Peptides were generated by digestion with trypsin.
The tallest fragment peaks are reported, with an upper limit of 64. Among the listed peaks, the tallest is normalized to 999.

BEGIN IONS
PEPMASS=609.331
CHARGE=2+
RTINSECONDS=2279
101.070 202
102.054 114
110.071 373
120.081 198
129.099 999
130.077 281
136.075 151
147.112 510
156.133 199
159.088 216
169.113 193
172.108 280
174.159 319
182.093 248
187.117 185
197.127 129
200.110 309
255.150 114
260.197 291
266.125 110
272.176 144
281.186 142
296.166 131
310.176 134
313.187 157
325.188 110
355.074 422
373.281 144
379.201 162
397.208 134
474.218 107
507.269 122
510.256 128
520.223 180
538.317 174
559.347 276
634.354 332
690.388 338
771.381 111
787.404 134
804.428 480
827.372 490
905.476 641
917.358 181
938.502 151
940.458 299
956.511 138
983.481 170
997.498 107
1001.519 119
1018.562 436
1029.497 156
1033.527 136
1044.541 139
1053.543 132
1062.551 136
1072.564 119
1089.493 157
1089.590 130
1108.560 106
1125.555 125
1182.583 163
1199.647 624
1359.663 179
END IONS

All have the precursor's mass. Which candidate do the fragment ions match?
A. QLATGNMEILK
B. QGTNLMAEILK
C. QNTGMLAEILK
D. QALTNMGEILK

It is D, QALTNMGEILK. The number of matched b and y ions is 7 for A, 4 for B, 4 for C and 10 for D.

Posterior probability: 99%
Fragment assignments:
ion	m/z
y1	147.112
y2	260.197
y3	373.281
y5	559.347
y6	690.388
y7	804.428
y8	905.476
y9	1018.562
y10	1089.590
b3	313.187
y7-17	787.404
y10-17	1072.564
b2-18	182.093
b4-17	397.208
b8-18	827.372
b9-18	940.458
b10-18	1053.543
a1	101.070
a2	172.108
Imm-E	102.054